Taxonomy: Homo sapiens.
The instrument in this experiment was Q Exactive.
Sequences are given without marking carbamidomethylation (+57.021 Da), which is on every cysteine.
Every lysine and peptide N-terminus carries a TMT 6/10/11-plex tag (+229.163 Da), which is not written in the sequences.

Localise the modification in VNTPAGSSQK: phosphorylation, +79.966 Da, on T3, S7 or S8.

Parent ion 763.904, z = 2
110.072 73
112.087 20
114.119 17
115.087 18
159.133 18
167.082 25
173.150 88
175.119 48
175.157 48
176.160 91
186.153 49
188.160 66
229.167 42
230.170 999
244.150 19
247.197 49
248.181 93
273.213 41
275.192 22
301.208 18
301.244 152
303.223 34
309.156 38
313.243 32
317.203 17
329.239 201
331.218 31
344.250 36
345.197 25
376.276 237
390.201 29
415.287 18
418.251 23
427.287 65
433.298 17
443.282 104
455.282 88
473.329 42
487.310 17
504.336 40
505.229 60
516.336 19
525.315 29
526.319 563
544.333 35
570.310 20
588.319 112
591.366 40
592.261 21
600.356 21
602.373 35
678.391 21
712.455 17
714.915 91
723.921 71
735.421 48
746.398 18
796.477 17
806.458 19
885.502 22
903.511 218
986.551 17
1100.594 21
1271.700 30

The site is T3, and the peptide is written VNT(ph)PAGSSQK. ion(s): y5 at 735.421, y6 at 806.458 and y7 at 903.511 | fits: T3 | does not fit: S7. Ion evidence (y3 at 591.366, y5 at 735.421 and y7 at 903.511) fits T3, not S8.

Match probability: 99%
Marked peaks: intact tag = 230.170, b3-98 = 526.319, y1 = 376.276, y7 = 903.511, b1 = 329.239, a1 = 301.244, b2 = 443.282, parent-98^2 = 714.915, y5 = 735.421, y3 = 591.366, y2 = 504.336, y7-18 = 885.502, y9-98 = 1100.594, y6 = 806.458, a2 = 415.287, y8-98 = 986.551, y2-17 = 487.310